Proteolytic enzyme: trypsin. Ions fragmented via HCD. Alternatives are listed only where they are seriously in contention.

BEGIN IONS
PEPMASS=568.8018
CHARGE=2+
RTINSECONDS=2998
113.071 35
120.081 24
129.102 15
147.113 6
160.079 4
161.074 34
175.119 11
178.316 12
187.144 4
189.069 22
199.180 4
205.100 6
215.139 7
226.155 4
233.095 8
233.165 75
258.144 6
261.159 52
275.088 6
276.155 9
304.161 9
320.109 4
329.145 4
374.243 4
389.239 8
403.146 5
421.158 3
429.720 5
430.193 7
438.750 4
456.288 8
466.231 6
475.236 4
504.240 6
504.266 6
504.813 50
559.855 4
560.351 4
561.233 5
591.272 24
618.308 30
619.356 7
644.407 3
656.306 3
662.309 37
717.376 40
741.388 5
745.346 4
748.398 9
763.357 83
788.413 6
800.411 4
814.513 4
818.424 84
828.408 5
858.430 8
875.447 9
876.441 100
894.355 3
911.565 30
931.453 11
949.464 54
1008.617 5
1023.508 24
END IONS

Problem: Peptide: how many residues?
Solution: Number of residues: 10.

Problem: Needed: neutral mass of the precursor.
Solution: Evaluating 2 × (m/z − 1.00728) gives 1135.589 Da.

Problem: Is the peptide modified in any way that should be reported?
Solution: The answer is no.

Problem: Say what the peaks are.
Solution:
876.44,y8
763.36,y7
233.17,a2
261.16,b2
662.31,y6
1023.51,y9
120.08,imm F
591.27,y5
175.12,y1
304.16,y2
858.43,y8-H2O
215.14,internal LT
504.24,y4
429.72,y8-H2O(2+)
187.14,internal LT-CO
745.35,y7-H2O
374.24,b3

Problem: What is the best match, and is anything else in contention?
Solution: IFLTASAEER, 99%
Looks chimeric with: GMMTVNDIEK [z=2] - y1 147.11, b2 189.07, y2 276.16, b3 320.11, y3 389.24, b4 421.16, y4 504.27, y5 618.31, y6 717.38, y7 818.42, y8 949.46